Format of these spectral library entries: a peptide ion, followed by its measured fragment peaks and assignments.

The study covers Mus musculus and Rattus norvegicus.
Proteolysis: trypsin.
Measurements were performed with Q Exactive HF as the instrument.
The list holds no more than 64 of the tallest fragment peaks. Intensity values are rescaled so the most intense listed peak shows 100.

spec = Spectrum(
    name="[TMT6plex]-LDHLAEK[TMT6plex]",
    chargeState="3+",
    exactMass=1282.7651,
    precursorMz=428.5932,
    masses=[110.0709,136.0750,156.0757,157.0963,157.1325,164.0808,172.0957,173.1484,175.1553,176.1588,178.1328,185.0913,185.1275,186.1522,188.1585,207.0863,208.0705,223.1538,225.0967,229.1660,230.1687,237.1666,247.1063,251.1487,275.1698,284.1745,285.6924,289.1663,297.6712,298.1718,315.2572,330.2679,340.7151,343.2522,352.2184,354.7138,359.0263,360.2782,361.2617,376.2732,386.2932,390.2319,393.2307,412.2732,413.7500,422.5899,457.2766,458.2783,473.3256,487.3035,505.3153,567.3420,575.3486,576.3521,578.3234,595.3367,657.4150,689.4359,693.2606,807.9659],
    heights=[88,2,7,3,6,1,4,2,1,2,1,1,3,4,5,2,1,1,5,1,65,2,2,2,8,33,4,3,3,67,17,1,6,20,1,4,6,5,2,47,8,5,3,5,3,4,4,100,16,7,43,4,3,84,1,67,1,15,1,1],
    annotation=["immonium H","","","","internal LA-CO","","","","","","","","internal LA","","","","","internal HL-CO","","","intact tag","","","internal HL","","","","b3-H2O++","","b3++","a1","","","b1","","b4++","","","","y1","","b5++","","","y5++","parent-H2O+++","","b2","","y2-H2O","y2","a3","","y3","","b3","","y4","",""]
)
Match probability: 99%

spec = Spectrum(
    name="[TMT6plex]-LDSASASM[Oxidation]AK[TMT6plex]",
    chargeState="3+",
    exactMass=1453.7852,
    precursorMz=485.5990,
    masses=[110.0709,120.0802,136.0749,147.1120,153.0649,154.0491,158.1165,175.1179,188.1592,199.1066,201.1220,226.1535,227.1013,230.1581,230.1687,240.1324,244.1638,265.6765,287.1895,301.1854,309.1919,315.2572,329.2364,331.2162,343.2525,359.2104,372.2782,373.2056,376.2731,400.2734,430.2828,441.2998,447.3100,457.2959,458.2795,458.5982,464.6010,469.2949,471.3463,476.7949,487.3047,490.3170,499.3409,504.3320,517.3145,518.3478,530.3467,539.3367,545.3096,581.2786,586.4090,588.3525,594.3452,598.4084,616.3478,654.3640,660.3768,685.3690,703.3795,710.4376,746.4221,774.4148,824.5056,843.4367],
    heights=[27,6,29,22,4,4,12,10,6,4,5,5,5,4,100,5,17,5,14,5,5,6,10,4,11,4,14,12,77,26,6,4,72,10,31,11,4,10,5,6,5,10,23,10,10,4,15,5,19,5,9,6,12,26,23,4,5,33,25,12,4,12,4,5],
    annotation=["","","","","","","","","","","","","","","intact tag","","","","","","","a1","","","b1","","","","y1","","a2","","y2","","b2","","","","","","","","","","a3","","y3-CH4SO","","b3","","","a4","y3","","b4","","","b5-H2O","b5","","a6","b6","","b7-H2O"]
)
Match probability: 99%